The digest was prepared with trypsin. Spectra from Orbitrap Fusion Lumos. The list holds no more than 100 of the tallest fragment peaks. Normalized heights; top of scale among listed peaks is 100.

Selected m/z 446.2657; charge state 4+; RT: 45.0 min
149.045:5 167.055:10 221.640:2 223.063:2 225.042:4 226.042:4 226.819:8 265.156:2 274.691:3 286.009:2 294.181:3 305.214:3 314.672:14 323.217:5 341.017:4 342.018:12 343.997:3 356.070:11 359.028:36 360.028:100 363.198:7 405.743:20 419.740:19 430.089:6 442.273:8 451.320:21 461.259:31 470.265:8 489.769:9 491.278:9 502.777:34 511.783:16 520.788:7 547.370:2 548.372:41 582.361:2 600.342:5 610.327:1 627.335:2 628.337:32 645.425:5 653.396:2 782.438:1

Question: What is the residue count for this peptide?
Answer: A total of 11 residues.

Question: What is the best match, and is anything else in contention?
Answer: (tmtpro)-ADHPLTTPPPK(tmtpro) - 0.99

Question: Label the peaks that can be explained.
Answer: 274.691 y2^2+; 305.214 tag ion; 314.672 b3^2+; 323.217 y3^2+; 363.198 b4^2+; 419.740 b5^2+; 451.320 y1; 461.259 b6-H2O^2+; 470.265 b6^2+; 491.278 b2; 511.783 b7-H2O^2+; 520.788 b7^2+; 548.372 y2; 600.342 a3; 610.327 b3-H2O; 628.337 b3; 645.425 y3

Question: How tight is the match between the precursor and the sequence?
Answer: By calculation the m/z is 446.2656, which means an error of +0.2 ppm.

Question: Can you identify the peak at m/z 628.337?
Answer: What appears at m/z 628.337 is b3, namely the first 3 residues (ADH), charge 1+.

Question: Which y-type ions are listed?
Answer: y1, y2 and y3.